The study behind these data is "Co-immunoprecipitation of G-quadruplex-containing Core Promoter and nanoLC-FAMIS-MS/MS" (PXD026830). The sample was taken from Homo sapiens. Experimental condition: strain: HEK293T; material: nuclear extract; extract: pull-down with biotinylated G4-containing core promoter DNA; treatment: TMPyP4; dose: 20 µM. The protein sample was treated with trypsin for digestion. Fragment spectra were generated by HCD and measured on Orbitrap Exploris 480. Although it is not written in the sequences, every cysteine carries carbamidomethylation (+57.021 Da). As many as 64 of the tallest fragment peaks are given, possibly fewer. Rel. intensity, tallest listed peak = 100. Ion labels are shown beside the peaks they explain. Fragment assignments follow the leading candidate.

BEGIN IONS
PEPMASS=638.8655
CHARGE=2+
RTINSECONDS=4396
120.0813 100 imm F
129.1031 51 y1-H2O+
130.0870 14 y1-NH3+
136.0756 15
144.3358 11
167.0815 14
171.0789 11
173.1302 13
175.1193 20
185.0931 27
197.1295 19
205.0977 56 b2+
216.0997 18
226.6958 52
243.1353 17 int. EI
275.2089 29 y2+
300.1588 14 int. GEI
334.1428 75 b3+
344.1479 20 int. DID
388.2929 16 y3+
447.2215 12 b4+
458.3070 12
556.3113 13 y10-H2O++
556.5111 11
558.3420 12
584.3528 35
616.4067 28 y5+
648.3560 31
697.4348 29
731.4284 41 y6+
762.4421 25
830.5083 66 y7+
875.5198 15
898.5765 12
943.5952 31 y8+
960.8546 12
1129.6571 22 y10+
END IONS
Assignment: FGEIVDIDIKK, strong, 90%
Modifications: none
Precursor mass error: +7.0 ppm
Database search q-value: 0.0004
Protein match: Msx2-interacting protein (SPEN, Q96T58)
Residues: 461-471
Observed mass: 1275.716 Da
Order not fixed by the main ion series: I7-D8